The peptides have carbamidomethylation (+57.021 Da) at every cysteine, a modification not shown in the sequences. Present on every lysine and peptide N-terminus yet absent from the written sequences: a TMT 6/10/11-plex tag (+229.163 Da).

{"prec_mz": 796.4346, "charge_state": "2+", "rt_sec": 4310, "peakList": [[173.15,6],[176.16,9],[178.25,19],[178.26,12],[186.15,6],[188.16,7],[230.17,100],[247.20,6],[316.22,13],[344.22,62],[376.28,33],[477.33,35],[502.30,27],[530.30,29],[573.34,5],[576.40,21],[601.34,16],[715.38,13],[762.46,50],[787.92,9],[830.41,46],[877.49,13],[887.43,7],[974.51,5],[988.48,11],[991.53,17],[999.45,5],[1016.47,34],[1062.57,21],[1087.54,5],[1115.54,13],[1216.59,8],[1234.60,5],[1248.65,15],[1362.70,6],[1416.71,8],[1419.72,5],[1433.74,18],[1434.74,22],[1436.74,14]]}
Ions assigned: {"y1 +K": 376.28, "y2 +T": 477.33, "y3 +V": 576.40, "y5 +GE": 762.46, "y6 +D": 877.49, "y7 +N": 991.53, "y8 +A": 1062.57, "y9 +W": 1248.65, "b1 +N": 344.22, "b2 +W": 530.30, "b3 +A": 601.34, "b4 +N": 715.38, "b5 +D": 830.41, "b6 +G": 887.43, "b7 +E": 1016.47, "b8 +V": 1115.54, "b9 +T": 1216.59, "y7-17": 974.51, "b7-17": 999.45, "a1": 316.22, "a2": 502.30, "a3": 573.34, "a7": 988.48, "a8": 1087.54, "parent-17^2": 787.92, "intact tag": 230.17}
Rank 1: NWANDGEVTK [99%]
Formula: C64[13C]8H112N16[15N]2O22; Theoretical neutral mass: 1590.8408 Da; Mass error: +8.7 ppm; From protein: GCN5-related N-acetyltransferase (Dhaf_1259, B8G1A1); Species: Desulfitobacterium hafniense; Measured neutral mass: 1590.855 Da

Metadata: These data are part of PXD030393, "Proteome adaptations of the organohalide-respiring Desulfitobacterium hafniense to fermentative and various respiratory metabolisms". The biological material was derived from Desulfitobacterium hafniense DCB-2. Proteolytic enzyme: trypsin. Precursors were fragmented using HCD; instrument: Orbitrap Fusion Lumos.